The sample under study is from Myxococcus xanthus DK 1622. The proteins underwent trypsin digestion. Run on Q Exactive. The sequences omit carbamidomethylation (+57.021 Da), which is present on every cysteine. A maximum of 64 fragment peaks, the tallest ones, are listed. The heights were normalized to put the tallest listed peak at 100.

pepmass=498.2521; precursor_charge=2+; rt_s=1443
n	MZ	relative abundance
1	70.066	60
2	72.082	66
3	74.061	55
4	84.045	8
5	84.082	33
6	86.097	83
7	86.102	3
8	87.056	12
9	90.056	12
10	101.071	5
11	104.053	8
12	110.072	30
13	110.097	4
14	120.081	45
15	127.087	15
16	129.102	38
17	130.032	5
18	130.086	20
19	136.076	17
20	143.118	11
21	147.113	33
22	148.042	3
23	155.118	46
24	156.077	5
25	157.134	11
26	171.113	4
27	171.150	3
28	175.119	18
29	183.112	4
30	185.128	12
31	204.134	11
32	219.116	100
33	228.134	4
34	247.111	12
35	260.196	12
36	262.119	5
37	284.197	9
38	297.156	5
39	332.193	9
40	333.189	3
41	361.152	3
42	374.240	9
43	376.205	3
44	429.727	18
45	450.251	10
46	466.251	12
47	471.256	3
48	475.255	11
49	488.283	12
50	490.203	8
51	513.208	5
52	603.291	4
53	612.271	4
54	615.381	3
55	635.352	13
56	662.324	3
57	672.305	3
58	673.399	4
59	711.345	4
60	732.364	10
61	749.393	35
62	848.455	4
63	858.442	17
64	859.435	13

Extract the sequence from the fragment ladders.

The precursor is at m/z 498.2521, its charge is 2+, and its neutral mass is 994.490 Da.

For the y series, read from the C-terminus and start from water plus a proton (19.018):
y1 147.113: +128.095 = K
y2 260.196: +113.083 = L/I
y3 374.240: +114.044 = N
y4 488.283: +114.043 = N
y5 635.352: +147.069 = F
y6 749.393: +114.041 = N
y7 848.455: +99.062 = V
Mass difference, last y ion to MH+: 147.04 = M(+15.99)

The b ladder begins at 1.007 (a proton) and is read from the N-terminus:
b2 247.111: +246.104 = tentatively M(+15.99) + V, order unknown
b3 361.152: +114.041 = N

Calculated mass 994.491 Da; matched peptide M[+15.9949]VNFNNLK. The mass differences alone cannot distinguish L from I.

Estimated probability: 99%
Fragment ions: Imm-V 72.08 | Imm-K-17 84.08 | Imm-L/I 86.10 | Imm-N 87.06 | Imm-M 104.05 | Imm-F 120.08 | y1-18 129.10 | y1-17 130.09 | y1 147.11 | b2-64 183.11 | a2 219.12 | int. NL 228.13 | b2 247.11 | y2 260.20 | int. NF 262.12 | b3-64 297.16 | b3 361.15 | y3 374.24 | p-64^2+ 466.25 | y4-17 471.26 | y4 488.28 | int. NFNN 490.20 | y5 635.35 | b6-64 672.31 | y6-17 732.36 | y6 749.39 | y7 848.46